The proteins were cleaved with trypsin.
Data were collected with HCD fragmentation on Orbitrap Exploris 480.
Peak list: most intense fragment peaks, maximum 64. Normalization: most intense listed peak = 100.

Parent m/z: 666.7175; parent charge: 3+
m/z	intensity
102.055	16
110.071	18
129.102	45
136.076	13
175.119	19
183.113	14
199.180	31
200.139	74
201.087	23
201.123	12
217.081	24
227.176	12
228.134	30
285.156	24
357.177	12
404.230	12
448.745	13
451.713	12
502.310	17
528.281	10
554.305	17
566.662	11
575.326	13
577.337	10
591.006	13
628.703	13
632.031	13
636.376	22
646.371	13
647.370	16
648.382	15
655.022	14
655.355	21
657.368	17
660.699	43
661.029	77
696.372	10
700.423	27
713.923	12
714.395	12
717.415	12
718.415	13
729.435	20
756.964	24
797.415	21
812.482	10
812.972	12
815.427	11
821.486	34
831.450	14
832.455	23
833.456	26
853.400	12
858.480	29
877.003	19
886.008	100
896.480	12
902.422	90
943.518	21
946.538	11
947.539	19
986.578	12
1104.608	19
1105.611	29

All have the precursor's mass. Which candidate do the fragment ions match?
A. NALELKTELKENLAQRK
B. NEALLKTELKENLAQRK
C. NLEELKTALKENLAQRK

C. Matched b and y ions: 4 for A, 4 for B and 11 for C.

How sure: 99%
Annotation: 886.008: y15++, 200.139: a2, 129.102: y1-H2O, 821.486: y14++, 228.134: b2, 858.480: y7, 700.423: y12++, 756.964: y13++, 636.376: y11++, 729.435: y6, 877.003: y15-H2O++, 502.310: y4, 102.055: imm E, 628.703: y16+++, 591.006: y15+++, 812.972: y14-NH3++, 986.578: y8, 357.177: b3, 577.337: y10-NH3++, 812.482: y14-H2O++